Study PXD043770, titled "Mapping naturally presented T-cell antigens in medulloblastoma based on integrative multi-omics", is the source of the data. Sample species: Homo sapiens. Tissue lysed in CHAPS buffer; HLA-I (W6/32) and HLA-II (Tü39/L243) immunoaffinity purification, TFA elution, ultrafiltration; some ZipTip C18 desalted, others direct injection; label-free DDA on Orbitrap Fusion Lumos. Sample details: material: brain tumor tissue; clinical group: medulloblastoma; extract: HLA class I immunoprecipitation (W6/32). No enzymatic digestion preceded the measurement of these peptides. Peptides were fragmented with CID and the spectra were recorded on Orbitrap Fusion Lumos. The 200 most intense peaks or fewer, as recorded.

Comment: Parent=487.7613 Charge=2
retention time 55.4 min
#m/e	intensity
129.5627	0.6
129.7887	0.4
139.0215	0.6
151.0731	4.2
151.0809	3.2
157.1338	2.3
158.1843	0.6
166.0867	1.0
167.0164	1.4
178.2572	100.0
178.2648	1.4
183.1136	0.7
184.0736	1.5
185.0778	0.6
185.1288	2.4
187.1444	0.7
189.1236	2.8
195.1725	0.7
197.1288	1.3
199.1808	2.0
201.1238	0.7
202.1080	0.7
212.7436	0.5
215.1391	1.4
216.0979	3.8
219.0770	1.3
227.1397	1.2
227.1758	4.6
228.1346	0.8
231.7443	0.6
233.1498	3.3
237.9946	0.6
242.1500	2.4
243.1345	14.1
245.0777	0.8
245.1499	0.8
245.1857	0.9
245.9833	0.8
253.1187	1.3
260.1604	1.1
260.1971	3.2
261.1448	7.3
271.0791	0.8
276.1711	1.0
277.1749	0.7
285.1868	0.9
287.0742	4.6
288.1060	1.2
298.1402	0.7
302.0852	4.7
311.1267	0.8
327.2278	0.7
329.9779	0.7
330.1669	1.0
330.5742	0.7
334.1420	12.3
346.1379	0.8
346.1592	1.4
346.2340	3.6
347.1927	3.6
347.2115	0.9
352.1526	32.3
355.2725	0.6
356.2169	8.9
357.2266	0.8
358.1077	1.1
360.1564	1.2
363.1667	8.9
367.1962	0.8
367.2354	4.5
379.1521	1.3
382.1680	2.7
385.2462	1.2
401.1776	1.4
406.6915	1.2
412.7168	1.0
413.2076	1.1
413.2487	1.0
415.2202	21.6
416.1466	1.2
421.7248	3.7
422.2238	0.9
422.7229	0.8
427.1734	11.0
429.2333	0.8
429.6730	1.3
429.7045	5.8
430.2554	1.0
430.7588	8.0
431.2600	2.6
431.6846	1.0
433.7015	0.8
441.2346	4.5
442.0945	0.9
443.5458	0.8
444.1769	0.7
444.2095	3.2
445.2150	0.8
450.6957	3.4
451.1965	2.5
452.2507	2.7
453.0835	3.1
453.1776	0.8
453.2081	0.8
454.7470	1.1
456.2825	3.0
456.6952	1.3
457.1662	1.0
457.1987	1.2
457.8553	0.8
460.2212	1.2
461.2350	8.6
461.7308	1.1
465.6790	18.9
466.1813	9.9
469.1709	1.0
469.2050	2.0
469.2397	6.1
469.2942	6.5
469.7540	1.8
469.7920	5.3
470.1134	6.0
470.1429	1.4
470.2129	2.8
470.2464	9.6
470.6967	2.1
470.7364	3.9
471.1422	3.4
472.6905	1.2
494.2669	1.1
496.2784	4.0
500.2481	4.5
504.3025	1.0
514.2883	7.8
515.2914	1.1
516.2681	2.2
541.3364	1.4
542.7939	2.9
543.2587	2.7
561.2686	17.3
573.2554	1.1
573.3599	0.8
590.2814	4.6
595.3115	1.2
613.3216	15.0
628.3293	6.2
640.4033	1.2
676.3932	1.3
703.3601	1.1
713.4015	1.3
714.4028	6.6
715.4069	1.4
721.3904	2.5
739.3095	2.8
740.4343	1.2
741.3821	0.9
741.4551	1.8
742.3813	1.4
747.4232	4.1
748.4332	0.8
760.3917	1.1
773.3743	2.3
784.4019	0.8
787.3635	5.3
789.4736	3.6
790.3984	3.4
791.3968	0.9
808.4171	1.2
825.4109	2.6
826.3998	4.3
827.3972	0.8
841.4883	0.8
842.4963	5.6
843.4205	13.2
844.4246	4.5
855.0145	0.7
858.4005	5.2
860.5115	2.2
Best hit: ALSIENSQL
How sure: very high, 99%
Close rivals: -
Modified residues: none
Elemental formula: C41H71N11O16
Mass error: +0.0 ppm
Backbone bonds with an ion: 7 of 8
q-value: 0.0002
Protein match: Protein LDOC1 (LDOC1, O95751)
Organism: Homo sapiens
Precursor neutral mass: 973.508 Da
Peak identities: 243.13 [y2-NH3] | 843.42 [b8] | 461.24 [y4] | 514.29 [b5] | 628.33 [b6] | 590.28 [y5] | 367.24 [b4-H2O] | 844.42 [b8 isotope] | 826.40 [b8-NH3] | 496.28 [b5-H2O] | 347.19 [y3] | 790.40 [y7] | 444.21 [y4-NH3] | 825.41 [b8-H2O] | 185.13 [b2] | 242.15 [y2-H2O] | 773.37 [y7-NH3] | 157.13 [a2] | 385.25 [b4] | 515.29 [b5 isotope] | 703.36 [y6] | 573.26 [y5-NH3] | 260.16 [y2] | 330.17 [y3-NH3] | 791.40 [y7 isotope] | 827.40 [b8-NH3 isotope] | 445.22 [y4-NH3 isotope]
Likely interfering peptide: SQFPTPEAV, 2+, precursor 488.24. Ions: 189.12 [y2] | 216.10 [b2] | 363.17 [b3] | 415.22 [y4] | 460.22 [b4] | 516.27 [y5] | 561.27 [b5] | 613.32 [y6] | 760.39 [y7] | 787.36 [b7] | 858.40 [b8]